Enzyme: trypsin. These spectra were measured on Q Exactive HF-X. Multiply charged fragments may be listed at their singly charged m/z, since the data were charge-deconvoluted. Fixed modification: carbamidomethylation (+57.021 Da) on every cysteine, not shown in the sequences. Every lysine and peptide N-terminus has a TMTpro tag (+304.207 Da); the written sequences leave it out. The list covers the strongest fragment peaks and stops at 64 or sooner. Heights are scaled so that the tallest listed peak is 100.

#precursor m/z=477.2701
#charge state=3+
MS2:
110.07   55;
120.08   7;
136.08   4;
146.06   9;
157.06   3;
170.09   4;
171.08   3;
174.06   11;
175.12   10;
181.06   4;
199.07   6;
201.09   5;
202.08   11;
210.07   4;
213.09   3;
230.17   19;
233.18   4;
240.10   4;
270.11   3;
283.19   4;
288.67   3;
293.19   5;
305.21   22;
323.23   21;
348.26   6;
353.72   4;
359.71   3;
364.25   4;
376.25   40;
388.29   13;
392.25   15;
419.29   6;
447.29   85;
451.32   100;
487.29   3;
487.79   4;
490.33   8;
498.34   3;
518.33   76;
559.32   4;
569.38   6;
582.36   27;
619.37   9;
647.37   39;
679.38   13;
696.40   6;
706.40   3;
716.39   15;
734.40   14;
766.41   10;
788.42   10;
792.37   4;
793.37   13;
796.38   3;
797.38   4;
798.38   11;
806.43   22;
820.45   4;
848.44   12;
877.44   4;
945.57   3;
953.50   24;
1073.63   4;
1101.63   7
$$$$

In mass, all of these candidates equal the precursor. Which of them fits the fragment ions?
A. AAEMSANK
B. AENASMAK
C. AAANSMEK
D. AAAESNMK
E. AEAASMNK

Answer: D

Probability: 99%
Marked peaks: 451.32 is y1, 447.29 is b2, 518.33 is b3, 376.25 is b1, 647.37 is b4, 582.36 is y2, 305.21 is intact tag, 716.39 is b5-H2O, 734.40 is b5, 679.38 is y3-NH3, 848.44 is b6, 202.08 is internal SN, 766.41 is y4-NH3, 619.37 is a4, 490.33 is a3, 348.26 is a1, 419.29 is a2, 696.40 is y3, 201.09 is internal AE, 820.45 is a6, 706.40 is a5